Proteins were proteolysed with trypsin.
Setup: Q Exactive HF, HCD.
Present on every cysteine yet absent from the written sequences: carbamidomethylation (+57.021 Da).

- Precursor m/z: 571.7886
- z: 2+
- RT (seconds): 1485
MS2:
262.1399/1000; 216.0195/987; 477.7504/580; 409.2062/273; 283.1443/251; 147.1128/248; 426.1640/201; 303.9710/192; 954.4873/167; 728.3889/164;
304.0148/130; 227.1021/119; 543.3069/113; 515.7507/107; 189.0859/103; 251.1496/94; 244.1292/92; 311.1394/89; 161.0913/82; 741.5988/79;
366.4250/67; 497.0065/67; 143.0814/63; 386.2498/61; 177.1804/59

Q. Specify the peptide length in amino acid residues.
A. Its length is 11 residues.

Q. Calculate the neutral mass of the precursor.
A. Applying (m/z − 1.00728) × 2 yields 1141.563 Da.

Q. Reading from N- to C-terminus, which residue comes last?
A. Lysine, written K.

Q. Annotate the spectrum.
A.
147.11	y1
262.14	y2
543.31	y5
728.39	y7
954.49	y9
477.75	y9^2
189.09	b2
244.13	y2-H2O
161.09	a2
227.10	internal PE

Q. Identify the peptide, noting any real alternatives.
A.
#1 STPEANPAIDK | 0.99

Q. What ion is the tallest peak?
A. The m/z 262.1399 peak is y2, meaning the last 2 residues (DK), charge 1+.

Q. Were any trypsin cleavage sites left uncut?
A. Missed cleavages: none.

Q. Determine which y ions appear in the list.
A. y1, y2, y5, y7 and y9.

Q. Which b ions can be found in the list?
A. b2.